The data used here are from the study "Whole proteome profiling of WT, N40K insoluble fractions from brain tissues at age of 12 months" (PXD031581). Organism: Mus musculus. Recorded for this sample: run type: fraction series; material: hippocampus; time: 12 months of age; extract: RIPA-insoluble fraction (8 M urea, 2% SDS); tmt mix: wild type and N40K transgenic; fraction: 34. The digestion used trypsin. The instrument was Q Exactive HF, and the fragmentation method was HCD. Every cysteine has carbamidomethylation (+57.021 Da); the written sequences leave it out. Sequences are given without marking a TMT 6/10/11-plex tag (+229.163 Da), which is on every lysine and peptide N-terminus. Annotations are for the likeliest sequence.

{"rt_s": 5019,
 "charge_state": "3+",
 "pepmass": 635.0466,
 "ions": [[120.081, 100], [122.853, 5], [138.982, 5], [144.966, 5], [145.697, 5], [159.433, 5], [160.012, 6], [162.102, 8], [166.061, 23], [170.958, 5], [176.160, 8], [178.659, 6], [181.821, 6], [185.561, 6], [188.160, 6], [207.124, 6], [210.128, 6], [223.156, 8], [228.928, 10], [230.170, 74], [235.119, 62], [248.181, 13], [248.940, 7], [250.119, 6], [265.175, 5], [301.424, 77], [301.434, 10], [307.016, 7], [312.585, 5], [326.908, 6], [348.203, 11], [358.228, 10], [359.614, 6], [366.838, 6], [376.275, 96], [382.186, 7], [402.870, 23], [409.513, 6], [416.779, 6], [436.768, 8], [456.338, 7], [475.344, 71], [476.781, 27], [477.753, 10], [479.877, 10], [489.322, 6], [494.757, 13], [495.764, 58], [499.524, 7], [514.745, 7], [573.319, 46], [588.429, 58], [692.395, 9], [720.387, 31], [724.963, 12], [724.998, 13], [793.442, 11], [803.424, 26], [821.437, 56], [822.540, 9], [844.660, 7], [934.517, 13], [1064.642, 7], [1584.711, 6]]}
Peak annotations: y1 = 376.275, y2 = 475.344, y3 = 588.429, y5 = 822.540, b1 = 358.228, b3 = 573.319, b4 = 720.387, b5 = 821.437, b6 = 934.517, b5-H2O = 803.424, a4 = 692.395, a5 = 793.442, internal-PH-CO = 207.124, internal-PH = 235.119, internal-PHL = 348.203, internal-FPH = 382.186, Imm-F = 120.081, intact tag = 230.170
Call: QSQFTIFPHLVK, probability 99%
Modifications: only the fixed ones
Elemental formula: C85[13C]8H145N19[15N]2O21
Precursor error: +2.5 ppm
Backbone bonds with an ion: 9 of 11
Observed mass: 1902.118 Da
Order not shown by the fragments: S2-Q3, P8-H9